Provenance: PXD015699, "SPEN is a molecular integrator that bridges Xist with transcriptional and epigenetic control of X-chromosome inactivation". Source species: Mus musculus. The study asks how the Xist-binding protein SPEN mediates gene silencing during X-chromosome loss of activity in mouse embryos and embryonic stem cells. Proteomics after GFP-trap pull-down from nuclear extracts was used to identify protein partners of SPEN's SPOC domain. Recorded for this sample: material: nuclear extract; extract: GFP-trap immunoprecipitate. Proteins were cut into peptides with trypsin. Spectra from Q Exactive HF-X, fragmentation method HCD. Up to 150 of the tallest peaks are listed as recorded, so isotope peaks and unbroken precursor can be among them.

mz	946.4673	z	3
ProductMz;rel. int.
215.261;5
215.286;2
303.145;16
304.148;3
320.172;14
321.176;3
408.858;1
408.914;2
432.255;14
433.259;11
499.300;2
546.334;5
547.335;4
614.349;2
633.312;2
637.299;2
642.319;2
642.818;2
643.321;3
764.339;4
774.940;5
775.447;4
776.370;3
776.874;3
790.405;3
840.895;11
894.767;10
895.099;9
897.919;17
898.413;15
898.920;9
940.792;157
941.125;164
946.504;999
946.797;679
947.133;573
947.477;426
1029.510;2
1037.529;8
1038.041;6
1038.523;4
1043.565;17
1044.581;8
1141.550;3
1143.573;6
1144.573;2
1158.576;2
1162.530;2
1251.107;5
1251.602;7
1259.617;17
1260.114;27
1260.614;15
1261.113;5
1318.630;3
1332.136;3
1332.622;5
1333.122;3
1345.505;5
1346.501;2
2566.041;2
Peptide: YRPSMEGYRAPSRQDVYGPQPQVR, probability 0.90
Modifications: none
Monoisotopic mass: 2836.3827 Da
Error: -0.9 ppm
Share of listed intensity explained: 16%
Measured neutral mass: 2836.380 Da
Stretches of unproven order: Y1-R2, P3-E6, G7-R13, V16-Q20, P21-V23
Marked peaks: 303.145 (b2-NH3); 304.148 (b2-NH3 13C); 320.172 (b2); 321.176 (b2 13C); 499.300 (y4); 764.339 (b6); 776.370 (b13(2+)); 776.874 (b13(2+) 13C); 897.919 (b15(2+)); 898.413 (b15(2+) 13C); 898.920 (b15(2+) 13C2); 940.792 (prec-NH3(3+)); 941.125 (prec-NH3(3+) 13C); 1037.529 (y18(2+)); 1043.565 (y9); 1141.550 (y10-NH3); 1158.576 (y10); 1251.107 (y22-NH3(2+)); 1251.602 (y22-NH3(2+) 13C); 1259.617 (y22(2+)); 1260.114 (y22(2+) 13C); 1260.614 (y22(2+) 13C2); 1261.113 (y22(2+) 13C3); 1332.136 (b23(2+))